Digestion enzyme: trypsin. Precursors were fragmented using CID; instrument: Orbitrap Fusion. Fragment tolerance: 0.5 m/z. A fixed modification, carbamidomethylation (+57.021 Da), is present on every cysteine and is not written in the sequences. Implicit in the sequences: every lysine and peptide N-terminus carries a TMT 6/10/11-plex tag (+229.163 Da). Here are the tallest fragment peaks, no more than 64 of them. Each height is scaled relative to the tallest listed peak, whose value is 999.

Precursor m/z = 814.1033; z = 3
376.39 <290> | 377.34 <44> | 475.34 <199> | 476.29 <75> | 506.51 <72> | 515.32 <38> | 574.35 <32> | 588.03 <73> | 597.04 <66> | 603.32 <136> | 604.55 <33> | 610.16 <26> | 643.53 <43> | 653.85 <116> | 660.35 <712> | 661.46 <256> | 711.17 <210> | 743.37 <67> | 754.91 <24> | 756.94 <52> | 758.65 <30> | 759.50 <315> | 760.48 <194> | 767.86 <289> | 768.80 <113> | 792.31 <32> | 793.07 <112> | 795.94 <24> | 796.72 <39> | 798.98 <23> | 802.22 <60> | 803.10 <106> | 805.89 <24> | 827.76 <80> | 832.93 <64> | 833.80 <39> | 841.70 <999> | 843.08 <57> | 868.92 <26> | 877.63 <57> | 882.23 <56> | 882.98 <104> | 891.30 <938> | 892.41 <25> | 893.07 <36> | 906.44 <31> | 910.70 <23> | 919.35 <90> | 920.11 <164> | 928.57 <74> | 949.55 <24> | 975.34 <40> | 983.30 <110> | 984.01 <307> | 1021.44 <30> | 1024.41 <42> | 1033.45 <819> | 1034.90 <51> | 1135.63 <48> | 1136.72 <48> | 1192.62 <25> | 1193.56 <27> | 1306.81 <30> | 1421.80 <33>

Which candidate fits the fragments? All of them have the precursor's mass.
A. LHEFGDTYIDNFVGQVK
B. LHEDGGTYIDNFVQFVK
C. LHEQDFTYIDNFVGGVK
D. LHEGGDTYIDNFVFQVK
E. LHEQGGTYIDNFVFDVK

A = LHEFGDTYIDNFVGQVK. How many b and y ions match? 20 for A, 6 for B, 6 for C, 8 for D and 6 for E.

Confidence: secure, 99%
Peak assignments:
m/z 376.39: y1 +K
m/z 475.34: y2 +V
m/z 603.32: y3 +Q
m/z 660.35: y4 +G
m/z 759.50: y5 +V
m/z 906.44: y6 +F
m/z 1135.63: y8 +DN
m/z 756.94: y11(2+) +TYI
m/z 843.08: y13(2+) +GD
m/z 928.57: b6
m/z 515.32: b7(2+) +T
m/z 1192.62: b8 +Y
m/z 597.04: b8(2+)
m/z 711.17: b10(2+) +ID
m/z 767.86: b11(2+) +N
m/z 841.70: b12(2+) +F
m/z 891.30: b13(2+) +V
m/z 919.35: b14(2+) +G
m/z 983.30: b15(2+) +Q
m/z 1033.45: b16(2+) +V
m/z 377.34: y1 iso1
m/z 476.29: y2 iso1
m/z 661.46: y4 iso1
m/z 760.48: y5 iso1